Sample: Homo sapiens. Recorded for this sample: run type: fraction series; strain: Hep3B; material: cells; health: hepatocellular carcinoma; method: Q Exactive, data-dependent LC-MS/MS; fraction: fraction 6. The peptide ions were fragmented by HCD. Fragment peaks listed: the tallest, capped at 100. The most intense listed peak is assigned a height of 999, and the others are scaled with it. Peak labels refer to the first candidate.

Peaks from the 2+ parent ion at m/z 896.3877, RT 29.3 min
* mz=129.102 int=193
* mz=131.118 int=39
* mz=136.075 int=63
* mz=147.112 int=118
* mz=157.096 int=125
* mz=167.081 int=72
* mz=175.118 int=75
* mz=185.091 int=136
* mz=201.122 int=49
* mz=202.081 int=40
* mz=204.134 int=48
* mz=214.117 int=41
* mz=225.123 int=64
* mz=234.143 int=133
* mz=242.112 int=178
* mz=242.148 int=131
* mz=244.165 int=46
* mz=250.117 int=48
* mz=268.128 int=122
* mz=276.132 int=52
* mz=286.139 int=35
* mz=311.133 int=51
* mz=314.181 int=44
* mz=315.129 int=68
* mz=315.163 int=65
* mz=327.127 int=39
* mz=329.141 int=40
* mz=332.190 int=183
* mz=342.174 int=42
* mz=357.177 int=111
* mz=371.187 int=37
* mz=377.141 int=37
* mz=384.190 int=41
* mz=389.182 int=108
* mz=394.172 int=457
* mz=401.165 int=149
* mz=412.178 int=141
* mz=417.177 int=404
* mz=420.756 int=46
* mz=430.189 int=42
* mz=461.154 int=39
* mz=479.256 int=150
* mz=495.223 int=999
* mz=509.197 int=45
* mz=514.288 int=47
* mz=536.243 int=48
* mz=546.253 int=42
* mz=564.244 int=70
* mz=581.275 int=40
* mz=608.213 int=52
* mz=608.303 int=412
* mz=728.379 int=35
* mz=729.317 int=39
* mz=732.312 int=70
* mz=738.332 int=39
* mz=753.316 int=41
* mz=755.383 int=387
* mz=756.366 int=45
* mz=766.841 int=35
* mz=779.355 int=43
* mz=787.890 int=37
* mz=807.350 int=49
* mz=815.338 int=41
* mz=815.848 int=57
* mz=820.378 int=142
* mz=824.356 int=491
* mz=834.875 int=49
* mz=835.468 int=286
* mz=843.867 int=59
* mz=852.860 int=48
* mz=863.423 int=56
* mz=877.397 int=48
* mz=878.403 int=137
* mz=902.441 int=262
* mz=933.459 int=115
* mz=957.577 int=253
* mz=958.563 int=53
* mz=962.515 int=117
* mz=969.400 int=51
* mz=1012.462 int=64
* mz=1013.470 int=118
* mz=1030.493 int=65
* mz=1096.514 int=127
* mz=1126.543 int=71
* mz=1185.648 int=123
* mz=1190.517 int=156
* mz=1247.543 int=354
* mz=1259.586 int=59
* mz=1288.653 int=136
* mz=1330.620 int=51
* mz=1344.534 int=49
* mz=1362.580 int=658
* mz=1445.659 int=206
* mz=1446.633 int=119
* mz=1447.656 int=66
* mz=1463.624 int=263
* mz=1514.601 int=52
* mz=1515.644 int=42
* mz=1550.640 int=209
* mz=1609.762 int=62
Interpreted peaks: {"147.112": "y1", "234.143": "y2", "394.172": "y3", "495.223": "y4", "608.303": "y5", "755.383": "y6", "902.441": "y7", "1030.493": "y8", "1190.517": "y9", "1247.543": "y10", "1362.580": "y11", "1463.624": "y12", "732.312": "y12²⁺", "1550.640": "y13", "824.356": "y14²⁺", "852.860": "y15²⁺", "242.112": "b3", "329.141": "b4", "430.189": "b5", "129.102": "y1-H2O", "377.141": "y3-NH3", "738.332": "y6-NH3", "1013.470": "y8-NH3", "1344.534": "y11-H2O", "766.841": "y13-H2O²⁺", "815.338": "y14-H2O²⁺", "815.848": "y14-NH3²⁺", "843.867": "y15-H2O²⁺", "311.133": "b4-H2O", "412.178": "b5-H2O", "214.117": "a3", "157.096": "internal PS-CO", "167.081": "internal PS-H2O", "185.091": "internal PS", "268.128": "internal PST-H2O", "276.132": "internal QF", "286.139": "internal PST", "401.165": "internal PSTN[+0.9840]"}
Hits: {"SGPSTN[+0.9840]GC[+57.0215]QFFITC[+57.0215]SK": 0.99}
Modifications: deamidation on N6, carbamidomethylation on C8 and carbamidomethylation on C14 | Calculated monoisotopic mass: 1790.7604 Da | Explained intensity: 58% | Bonds covered: 15 of 15 | Protein: Peptidyl-prolyl cis-trans isomerase H (PPIH, O43447) | Precursor neutral mass: 1790.761 Da | Order not fixed by the main ion series: none